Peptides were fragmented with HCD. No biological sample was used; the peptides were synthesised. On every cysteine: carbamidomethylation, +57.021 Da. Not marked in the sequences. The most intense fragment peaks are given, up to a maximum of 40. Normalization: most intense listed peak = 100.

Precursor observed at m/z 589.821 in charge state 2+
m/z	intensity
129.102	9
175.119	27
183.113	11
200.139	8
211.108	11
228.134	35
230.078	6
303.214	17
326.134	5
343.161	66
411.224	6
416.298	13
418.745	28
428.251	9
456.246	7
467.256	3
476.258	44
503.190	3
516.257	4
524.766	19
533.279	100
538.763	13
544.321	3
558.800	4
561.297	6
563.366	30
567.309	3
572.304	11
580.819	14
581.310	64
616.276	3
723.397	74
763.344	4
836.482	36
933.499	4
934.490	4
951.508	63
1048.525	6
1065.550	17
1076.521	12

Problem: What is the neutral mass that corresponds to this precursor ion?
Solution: Take the m/z, subtract 1.00728, multiply what remains by 2, and you get 1177.627 Da.

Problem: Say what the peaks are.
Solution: [(175.119, "y1 +R"), (303.214, "y2 +K"), (416.298, "y3 +L"), (563.366, "y4 +F"), (723.397, "y5 +C"), (836.482, "y6 +L"), (418.745, "y6^2+"), (951.508, "y7 +D"), (476.258, "y7^2+"), (1065.550, "y8 +N"), (533.279, "y8^2+"), (228.134, "b2 +LN"), (343.161, "b3 +D"), (456.246, "b4 +L"), (616.276, "b5 +C"), (763.344, "b6 +F"), (933.499, "y7-H2O"), (934.490, "y7-NH3"), (467.256, "y7-H2O^2+"), (1048.525, "y8-NH3"), (524.766, "y8-NH3^2+"), (211.108, "b2-NH3"), (326.134, "b3-NH3"), (200.139, "a2"), (428.251, "a4"), (580.819, "precursor-H2O^2+"), (581.310, "precursor-NH3^2+"), (230.078, "internal ND"), (503.190, "internal NDLC")]

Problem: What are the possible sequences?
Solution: LNDLCFLKR
Estimated probability: 0.99
Could also be: nothing close

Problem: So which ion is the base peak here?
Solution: The signal at m/z 533.279 corresponds to y8^2+, namely the last 8 residues (NDLCFLKR), charge 2+.

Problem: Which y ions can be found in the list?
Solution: y1, y2, y3, y4, y5, y6, y7 and y8.

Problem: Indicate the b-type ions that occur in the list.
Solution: b2, b3, b4, b5 and b6.